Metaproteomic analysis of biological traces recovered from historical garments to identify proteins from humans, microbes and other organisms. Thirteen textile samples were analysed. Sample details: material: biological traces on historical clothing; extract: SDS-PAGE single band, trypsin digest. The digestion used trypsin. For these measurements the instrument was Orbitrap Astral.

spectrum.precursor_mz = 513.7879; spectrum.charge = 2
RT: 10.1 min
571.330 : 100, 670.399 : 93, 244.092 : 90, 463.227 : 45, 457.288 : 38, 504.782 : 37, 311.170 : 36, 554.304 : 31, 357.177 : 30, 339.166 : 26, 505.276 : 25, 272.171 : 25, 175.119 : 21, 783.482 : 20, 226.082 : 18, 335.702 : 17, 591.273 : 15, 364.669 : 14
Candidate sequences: {"ENIVNGKPR": "confident"}
Modifications: none
Precursor mass error: -0.5 ppm
Intensity explained: 84%
Cleavages seen: 6 of 8
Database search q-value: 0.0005
Peaks accounted for:
175.119,y1
226.082,b2-H2O
244.092,b2
272.171,y2
335.702,y6++
339.166,b3-H2O
357.177,b3
457.288,y4
504.782,prec-H2O++
505.276,prec-NH3++
554.304,y5-NH3
571.330,y5
670.399,y6
783.482,y7